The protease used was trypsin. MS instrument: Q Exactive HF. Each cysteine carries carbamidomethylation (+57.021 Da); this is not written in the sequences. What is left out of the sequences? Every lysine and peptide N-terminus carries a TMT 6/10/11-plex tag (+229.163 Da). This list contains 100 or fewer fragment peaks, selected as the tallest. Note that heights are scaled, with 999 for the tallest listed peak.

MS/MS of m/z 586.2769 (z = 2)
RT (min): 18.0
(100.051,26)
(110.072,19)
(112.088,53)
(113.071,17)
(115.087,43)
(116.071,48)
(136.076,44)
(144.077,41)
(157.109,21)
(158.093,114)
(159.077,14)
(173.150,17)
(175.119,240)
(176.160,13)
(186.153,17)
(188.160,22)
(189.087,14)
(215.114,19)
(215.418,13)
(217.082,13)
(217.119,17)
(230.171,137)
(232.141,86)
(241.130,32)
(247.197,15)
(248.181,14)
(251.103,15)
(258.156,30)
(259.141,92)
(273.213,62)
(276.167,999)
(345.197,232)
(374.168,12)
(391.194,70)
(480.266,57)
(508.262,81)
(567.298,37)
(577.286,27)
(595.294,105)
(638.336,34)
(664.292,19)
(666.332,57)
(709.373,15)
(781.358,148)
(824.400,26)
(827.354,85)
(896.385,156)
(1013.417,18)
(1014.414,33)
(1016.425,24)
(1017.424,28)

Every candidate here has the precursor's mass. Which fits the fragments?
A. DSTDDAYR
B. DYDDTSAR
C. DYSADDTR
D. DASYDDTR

Answer C: DYSADDTR.

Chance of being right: 99%
Peak assignments: 112.088 = immonium R-NH3, 136.076 = immonium Y, 157.109 = y1-H2O, 158.093 = y1-NH3, 159.077 = int SA, 175.119 = y1, 189.087 = int DT-CO, 217.082 = int DT, 230.171 = intact tag, 251.103 = int YS, 258.156 = y2-H2O, 259.141 = y2-NH3, 276.167 = y2, 345.197 = b1, 374.168 = y3-NH3, 391.194 = y3, 480.266 = a2, 508.262 = b2, 567.298 = a3, 577.286 = b3-H2O, 595.294 = b3, 638.336 = a4, 664.292 = y6, 666.332 = b4, 781.358 = b5, 827.354 = y7, 896.385 = b6